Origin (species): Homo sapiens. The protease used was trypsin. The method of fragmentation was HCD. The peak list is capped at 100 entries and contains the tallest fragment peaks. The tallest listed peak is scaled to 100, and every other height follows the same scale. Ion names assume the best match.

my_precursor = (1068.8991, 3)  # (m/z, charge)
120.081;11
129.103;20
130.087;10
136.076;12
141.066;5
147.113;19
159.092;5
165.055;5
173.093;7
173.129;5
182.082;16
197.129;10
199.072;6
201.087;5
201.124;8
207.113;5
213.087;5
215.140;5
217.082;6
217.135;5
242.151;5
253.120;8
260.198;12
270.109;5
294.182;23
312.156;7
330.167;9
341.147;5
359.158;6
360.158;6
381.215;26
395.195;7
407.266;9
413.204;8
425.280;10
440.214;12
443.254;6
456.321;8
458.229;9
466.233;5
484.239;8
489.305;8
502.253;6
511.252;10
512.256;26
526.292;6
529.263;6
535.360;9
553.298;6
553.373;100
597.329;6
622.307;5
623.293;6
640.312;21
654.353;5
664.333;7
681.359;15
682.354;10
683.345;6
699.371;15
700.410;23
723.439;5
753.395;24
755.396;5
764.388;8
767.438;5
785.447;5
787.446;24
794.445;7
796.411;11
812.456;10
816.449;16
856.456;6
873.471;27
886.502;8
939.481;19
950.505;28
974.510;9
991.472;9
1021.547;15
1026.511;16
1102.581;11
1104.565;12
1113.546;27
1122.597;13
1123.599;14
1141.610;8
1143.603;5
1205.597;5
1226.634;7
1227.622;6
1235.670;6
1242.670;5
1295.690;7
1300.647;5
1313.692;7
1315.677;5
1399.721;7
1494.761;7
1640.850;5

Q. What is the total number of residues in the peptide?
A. The peptide has 30 residues.

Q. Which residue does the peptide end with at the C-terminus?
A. That is lysine (K).

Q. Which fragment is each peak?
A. 147.113 (y1 +K); 260.198 (y2 +I); 456.321 (y4 +PV); 553.373 (y5 +P); 700.410 (y6 +M[Oxidation]); 787.446 (y7 +S); 950.505 (y8 +Y); 1021.547 (y9 +A); 1122.597 (y10 +T); 1235.670 (y11 +I); 201.124 (b2 +TV); 443.254 (b4 +IE); 1300.647 (b12); 1399.721 (b13 +V); 764.388 (b15²⁺ +AG); 1640.850 (b16 +I); 129.103 (y1-H2O); 130.087 (y1-NH3); 723.439 (y7-CH4SO); 886.502 (y8-CH4SO); 1104.565 (y10-H2O); 1123.599 (y22-NH3²⁺); 173.129 (a2); 242.151 (int(AVA)); 294.182 (int(PPV)); 312.156 (int(LSE-H2O)); 330.167 (int(LSE)); 359.158 (int(GTEA)); 407.266 (int(PPVI)); 136.076 (imm. Y)

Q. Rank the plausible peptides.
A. TVIEVDERGTEAVAGILSEITAYSM[Oxidation]PPVIK
Estimated confidence: near certain

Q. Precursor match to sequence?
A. A theoretical m/z of 1068.8951 puts the error at +3.7 ppm.

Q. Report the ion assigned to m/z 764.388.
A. m/z 764.388 is labelled b15²⁺, which refers to the first 15 residues (TVIEVDERGTEAVAG), charge 2+.

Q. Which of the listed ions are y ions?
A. y1, y2, y4, y5, y6, y7, y8, y9, y10 and y11.